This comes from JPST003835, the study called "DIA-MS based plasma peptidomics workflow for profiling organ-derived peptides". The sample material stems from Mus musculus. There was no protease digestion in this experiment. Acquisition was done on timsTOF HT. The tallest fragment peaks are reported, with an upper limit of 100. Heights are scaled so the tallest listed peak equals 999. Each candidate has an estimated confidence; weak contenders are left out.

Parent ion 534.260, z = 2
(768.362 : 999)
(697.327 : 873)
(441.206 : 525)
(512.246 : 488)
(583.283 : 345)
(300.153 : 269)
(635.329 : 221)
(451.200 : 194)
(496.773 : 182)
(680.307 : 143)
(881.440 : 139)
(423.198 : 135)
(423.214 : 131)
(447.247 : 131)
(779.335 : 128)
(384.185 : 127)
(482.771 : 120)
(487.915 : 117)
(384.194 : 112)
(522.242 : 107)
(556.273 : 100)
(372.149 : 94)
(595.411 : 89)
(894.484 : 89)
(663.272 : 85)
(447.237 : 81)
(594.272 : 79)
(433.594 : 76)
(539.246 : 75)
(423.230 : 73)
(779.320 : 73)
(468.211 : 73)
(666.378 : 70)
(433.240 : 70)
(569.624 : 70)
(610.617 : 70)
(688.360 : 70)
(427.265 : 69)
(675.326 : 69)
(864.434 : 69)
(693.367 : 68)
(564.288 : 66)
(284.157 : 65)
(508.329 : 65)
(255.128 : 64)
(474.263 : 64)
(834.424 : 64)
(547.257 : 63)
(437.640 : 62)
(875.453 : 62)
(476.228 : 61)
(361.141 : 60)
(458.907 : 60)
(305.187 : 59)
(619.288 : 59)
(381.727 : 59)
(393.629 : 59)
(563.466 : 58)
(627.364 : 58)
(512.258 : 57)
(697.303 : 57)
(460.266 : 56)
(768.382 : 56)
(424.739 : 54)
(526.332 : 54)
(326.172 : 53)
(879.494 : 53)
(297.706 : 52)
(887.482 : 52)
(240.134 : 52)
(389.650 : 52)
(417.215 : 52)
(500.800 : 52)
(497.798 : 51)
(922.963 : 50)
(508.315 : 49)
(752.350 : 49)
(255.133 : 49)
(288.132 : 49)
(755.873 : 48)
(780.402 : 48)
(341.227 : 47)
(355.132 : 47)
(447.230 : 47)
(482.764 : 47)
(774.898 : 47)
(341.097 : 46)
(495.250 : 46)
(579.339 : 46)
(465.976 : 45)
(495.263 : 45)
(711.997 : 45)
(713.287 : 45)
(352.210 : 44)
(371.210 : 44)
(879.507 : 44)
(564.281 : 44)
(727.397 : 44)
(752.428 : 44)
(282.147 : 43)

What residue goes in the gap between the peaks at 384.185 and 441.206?
The separation is 57.021, consistent with glycine (G) at residue mass 57.021.

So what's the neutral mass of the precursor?
The calculation (m/z − 1.00728) × 2 returns 1066.505 Da.

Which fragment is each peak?
384.185 is y3 | 441.206 is y4 | 512.246 is y5 | 583.283 is y6 | 697.327 is y7 | 768.362 is y8 | 881.440 is y9 | 300.153 is b3 | 556.273 is b6 | 423.198 is y4-18 | 680.307 is y7-17 | 864.434 is y9-17 | 282.147 is b3-18 | 468.211 is b5-17 | 539.246 is b6-17

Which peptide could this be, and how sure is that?
  DALANAAGHLD (0.99)

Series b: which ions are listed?
b3 and b6.

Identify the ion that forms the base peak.
The ion y8 gives the peak at m/z 768.362; it corresponds to the last 8 residues (ANAAGHLD), charge 1+.

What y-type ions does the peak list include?
y3, y4, y5, y6, y7, y8 and y9.

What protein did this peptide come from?
Alpha globin 1 (Hba-a1, Q91VB8), residues 65 to 75; it is shared, with other genes numbering 5.